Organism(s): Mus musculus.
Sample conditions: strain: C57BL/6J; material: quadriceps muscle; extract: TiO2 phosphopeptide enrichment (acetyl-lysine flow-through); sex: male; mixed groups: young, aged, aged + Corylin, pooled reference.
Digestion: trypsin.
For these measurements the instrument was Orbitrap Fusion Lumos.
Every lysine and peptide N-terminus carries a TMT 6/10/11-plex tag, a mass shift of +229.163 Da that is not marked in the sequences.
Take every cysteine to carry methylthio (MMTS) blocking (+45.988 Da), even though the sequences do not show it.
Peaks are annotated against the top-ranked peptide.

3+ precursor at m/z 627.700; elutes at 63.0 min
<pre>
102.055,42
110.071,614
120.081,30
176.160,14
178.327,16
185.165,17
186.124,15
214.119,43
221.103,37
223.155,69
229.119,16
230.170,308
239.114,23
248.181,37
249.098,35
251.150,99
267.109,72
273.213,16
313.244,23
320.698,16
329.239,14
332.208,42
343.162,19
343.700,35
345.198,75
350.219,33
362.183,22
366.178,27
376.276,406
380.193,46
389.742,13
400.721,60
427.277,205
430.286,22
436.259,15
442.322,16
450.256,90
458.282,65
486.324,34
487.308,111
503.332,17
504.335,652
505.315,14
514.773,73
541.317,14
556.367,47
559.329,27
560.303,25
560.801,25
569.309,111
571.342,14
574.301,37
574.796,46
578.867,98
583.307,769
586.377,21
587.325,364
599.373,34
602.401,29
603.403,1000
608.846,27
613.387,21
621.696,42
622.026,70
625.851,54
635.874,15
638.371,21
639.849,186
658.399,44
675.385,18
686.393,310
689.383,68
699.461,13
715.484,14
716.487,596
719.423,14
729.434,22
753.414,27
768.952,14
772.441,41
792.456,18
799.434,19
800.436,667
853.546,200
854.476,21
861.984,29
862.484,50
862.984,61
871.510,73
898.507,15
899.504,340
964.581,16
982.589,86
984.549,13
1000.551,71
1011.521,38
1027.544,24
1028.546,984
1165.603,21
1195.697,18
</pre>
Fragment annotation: 376.28 y(1) +K | 504.34 y(2) +Q | 603.40 y(3) +V | 716.49 y(4) +L | 853.55 y(5) +H | 427.28 y(5)^2 | 982.59 y(6) +E | 1195.70 y(8) +NV | 768.95 y(11)^2 +LQ[Deamidated]V | 345.20 b(1) +D | 458.28 b(2) +L | 587.33 b(3) +Q[Deamidated] | 686.39 b(4) +V | 800.44 b(5) +N | 899.50 b(6) +V | 1028.55 b(7) +E | 1165.60 b(8) +H | 583.31 b(8)^2 | 639.85 b(9)^2 +L | 689.38 b(10)^2 +V | 753.41 b(11)^2 +Q | 486.32 y(2)-H2O | 487.31 y(2)-NH3 | 586.38 y(3)-NH3 | 699.46 y(4)-NH3 | 964.58 y(6)-H2O | 569.31 b(3)-H2O | 1011.52 b(7)-NH3 | 574.30 b(8)-H2O^2 | 574.80 b(8)-NH3^2 | 430.29 a(2) | 559.33 a(3) | 658.40 a(4) | 772.44 a(5) | 871.51 a(6) | 1000.55 a(7) | 621.70 prec-H2O^3 | 622.03 prec-NH3^3 | 186.12 int VN-CO | 214.12 int VN | 223.16 int HL-CO | 229.12 int Q[Deamidated]V | 239.11 int EH-CO | 249.10 int EH-H2O | 251.15 int HL | 267.11 int EH | 343.16 int Q[Deamidated]VN | 350.22 int HLV | 362.18 int EHL-H2O | 366.18 int VEH | 380.19 int EHL | 102.06 immonium E | 110.07 immonium H | 230.17 tag ion
Possible sequences:
  DLQ[Deamidated]VNVEHLVQK 99%
Modified residues: deamidation on Q3 | Elemental formula: C78[13C]8H143N19[15N]2O25 | Calculated mass: 1880.0773 Da | Intensity explained: 88% | Bonds covered: 11 of 11 | From protein: ATP-dependent 6-phosphofructokinase, muscle type (Pfkm, P47857) | Protein positions: 604-615 | Protein's organism: Mus musculus | Neutral mass: 1880.078 Da